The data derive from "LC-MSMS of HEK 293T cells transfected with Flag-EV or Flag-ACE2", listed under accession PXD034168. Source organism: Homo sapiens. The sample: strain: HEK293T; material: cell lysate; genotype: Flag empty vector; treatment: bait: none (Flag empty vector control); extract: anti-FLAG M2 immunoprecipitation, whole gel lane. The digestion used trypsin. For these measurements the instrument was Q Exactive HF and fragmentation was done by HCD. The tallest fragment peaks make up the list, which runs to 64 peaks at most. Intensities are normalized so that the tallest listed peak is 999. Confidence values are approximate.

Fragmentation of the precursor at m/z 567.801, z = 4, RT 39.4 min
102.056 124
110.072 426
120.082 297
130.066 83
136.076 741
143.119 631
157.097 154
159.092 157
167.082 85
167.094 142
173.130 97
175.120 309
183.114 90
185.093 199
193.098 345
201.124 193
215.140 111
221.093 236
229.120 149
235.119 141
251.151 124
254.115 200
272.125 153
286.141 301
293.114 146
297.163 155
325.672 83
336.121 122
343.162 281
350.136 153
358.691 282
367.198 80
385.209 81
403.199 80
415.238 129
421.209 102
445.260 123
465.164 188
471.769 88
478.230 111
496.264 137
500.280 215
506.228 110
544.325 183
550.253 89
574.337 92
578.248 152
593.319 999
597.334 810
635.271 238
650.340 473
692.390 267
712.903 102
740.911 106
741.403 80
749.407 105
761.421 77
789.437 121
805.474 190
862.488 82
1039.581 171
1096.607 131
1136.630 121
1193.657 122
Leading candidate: LDGYELPSSLPPH[+57.0215]LVPPSHR
Confidence: 0.70
Neutral mass: 2267.175 Da
Labelled peaks: immonium E (102.06), immonium H (110.07), immonium Y (136.08), PS-CO internal (157.10), PS-H2O internal (167.08), y(1)+ (175.12), PS internal (185.09), GY-CO internal (193.10), a(2)+ (201.12), GY internal (221.09), b(2)+ (229.12), PSS-H2O internal (254.12), PSS internal (272.13), b(3)+ (286.14), YE internal (293.11), y(5)++ (297.16), DGY internal (336.12), GYE internal (350.14), LPSS internal (385.21), DGYE internal (465.16), y(4)+ (496.26), y(8)++ (500.28), a(5)+ (550.25), b(5)+ (578.25), y(5)+ (593.32), y(10)++ (597.33), y(6)+ (692.39), y(13)++ (740.91), y(14)++ (789.44), y(7)+ (805.47), y(9)+ (1096.61), y(10)+ (1193.66)